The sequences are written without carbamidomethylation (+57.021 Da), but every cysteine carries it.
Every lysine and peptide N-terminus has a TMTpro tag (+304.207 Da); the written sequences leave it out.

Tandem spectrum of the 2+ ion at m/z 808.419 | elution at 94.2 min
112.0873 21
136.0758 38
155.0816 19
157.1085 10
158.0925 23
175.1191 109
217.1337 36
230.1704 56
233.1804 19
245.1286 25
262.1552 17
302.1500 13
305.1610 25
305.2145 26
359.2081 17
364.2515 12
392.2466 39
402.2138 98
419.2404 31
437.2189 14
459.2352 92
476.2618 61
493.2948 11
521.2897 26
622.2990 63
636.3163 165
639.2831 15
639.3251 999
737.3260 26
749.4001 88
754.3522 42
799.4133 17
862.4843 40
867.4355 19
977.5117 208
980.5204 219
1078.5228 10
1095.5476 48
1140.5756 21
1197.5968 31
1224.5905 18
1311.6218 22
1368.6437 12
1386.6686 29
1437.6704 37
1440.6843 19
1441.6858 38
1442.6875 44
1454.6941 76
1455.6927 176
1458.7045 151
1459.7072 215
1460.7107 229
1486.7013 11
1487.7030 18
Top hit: SEDLLDYGPFR
Match confidence: 99%
Mods: only the fixed ones
Molecular formula: C67[13C]7H111N15[15N]2O23
Share of listed intensity explained: 69%
Cleavages seen: 9 of 10
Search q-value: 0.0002
Protein: Dolichyl-diphosphooligosaccharide--protein glycosyltransferase subunit 1 (RPN1, P04843)
Position in protein: 194-204
Peak labels:
175.1191 → y1
419.2404 → y3
476.2618 → y4
639.3251 → y5
754.3522 → y6
867.4355 → y7
980.5204 → y8
1095.5476 → y9
1224.5905 → y10
392.2466 → b1
521.2897 → b2
636.3163 → b3
749.4001 → b4
862.4843 → b5
977.5117 → b6
1140.5756 → b7
1197.5968 → b8
157.1085 → y1-18
158.0925 → y1-17
305.1610 → y2-17
402.2138 → y3-17
459.2352 → y4-17
622.2990 → y5-17
737.3260 → y6-17
1078.5228 → y9-17
364.2515 → a1
493.2948 → a2
799.4133 → precursor-18(2+)
155.0816 → int GP
217.1337 → int PF-28
245.1286 → int PF
302.1500 → int GPF
112.0873 → imm R-17
136.0758 → imm Y
305.2145 → whole tag

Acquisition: Sample conditions: organism: Homo sapiens; influenza A virus; strain: A549; material: cells; fraction: F14. Peptides were generated by digestion with trypsin. Fragmentation type: HCD.